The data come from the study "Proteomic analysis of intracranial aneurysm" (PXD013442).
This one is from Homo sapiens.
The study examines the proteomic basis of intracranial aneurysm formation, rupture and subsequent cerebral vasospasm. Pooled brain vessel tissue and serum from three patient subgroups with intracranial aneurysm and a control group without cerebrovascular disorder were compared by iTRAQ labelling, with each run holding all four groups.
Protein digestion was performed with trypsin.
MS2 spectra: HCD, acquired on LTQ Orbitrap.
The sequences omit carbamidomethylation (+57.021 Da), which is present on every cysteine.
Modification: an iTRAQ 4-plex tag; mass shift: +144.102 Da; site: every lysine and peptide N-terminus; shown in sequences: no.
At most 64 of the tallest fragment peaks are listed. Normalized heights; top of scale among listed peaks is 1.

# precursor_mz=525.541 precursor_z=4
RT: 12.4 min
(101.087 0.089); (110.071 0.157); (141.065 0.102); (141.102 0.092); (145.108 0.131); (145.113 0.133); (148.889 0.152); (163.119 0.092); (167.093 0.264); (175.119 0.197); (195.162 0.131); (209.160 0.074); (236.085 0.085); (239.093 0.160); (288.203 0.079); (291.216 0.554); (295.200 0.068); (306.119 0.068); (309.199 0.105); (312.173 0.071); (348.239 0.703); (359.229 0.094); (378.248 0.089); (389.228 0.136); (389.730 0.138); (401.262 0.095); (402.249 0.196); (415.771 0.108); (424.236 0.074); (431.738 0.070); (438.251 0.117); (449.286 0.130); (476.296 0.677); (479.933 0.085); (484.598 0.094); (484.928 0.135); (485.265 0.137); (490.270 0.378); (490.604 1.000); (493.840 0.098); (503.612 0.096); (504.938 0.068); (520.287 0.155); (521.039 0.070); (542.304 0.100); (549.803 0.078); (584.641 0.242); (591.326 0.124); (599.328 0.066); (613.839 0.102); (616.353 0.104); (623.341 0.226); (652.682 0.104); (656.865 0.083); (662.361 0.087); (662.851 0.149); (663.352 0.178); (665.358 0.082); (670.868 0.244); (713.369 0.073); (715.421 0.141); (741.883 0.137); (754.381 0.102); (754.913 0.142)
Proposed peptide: KAEGGGGGGRPGAPAAGDGK
Confidence in the match: 90%
Other possibilities: -
Modifications: only the fixed ones | Molecular formula: C79[13C]9H147N28[15N]3O28 | Calculated monoisotopic mass: 2098.1245 Da | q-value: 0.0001 | Species: Homo sapiens | Residues whose order the peaks leave open: A2-E3, G9-A13, G17-D18
Labelled peaks: 291.22 is y1+; 348.24 is y2+; 520.29 is y4+; 591.33 is y5+; 662.36 is y6+; 599.33 is y12++; 713.37 is y16++; 741.88 is y17++; 209.16 is b1++; 309.20 is b3++; 670.87 is b13++; 479.93 is b14+++; 754.91 is b15++; 503.61 is b15+++; 584.64 is b18+++; 549.80 is b10-NH3++; 521.04 is precursor-H2O++++